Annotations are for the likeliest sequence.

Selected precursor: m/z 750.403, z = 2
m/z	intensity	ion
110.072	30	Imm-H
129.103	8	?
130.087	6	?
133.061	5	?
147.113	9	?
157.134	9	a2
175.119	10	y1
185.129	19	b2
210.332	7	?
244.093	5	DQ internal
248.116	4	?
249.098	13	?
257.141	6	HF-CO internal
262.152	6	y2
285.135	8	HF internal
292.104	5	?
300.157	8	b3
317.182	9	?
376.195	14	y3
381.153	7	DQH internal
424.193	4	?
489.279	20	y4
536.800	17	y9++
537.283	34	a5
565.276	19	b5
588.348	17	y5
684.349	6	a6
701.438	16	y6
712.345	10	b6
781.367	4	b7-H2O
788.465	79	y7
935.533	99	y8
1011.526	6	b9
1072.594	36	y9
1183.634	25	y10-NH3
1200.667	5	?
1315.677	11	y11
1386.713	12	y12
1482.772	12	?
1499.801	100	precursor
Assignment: LADQHFSLVINSR
Confidence: confident, 99%
Molecular formula: C66H106N20O20
Calculated mass: 1498.7892 Da
Protein match: NADPH-dependent reductase BacG (bacG, P39644)
Protein positions: 23-35
Taxon: Bacillus subtilis

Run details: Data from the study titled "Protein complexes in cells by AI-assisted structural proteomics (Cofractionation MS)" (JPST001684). Material from Bacillus subtilis subsp. subtilis str. 168 was analysed. Recorded for this sample: strain: 168. Peptides were generated by digestion with trypsin. MS used: Q Exactive.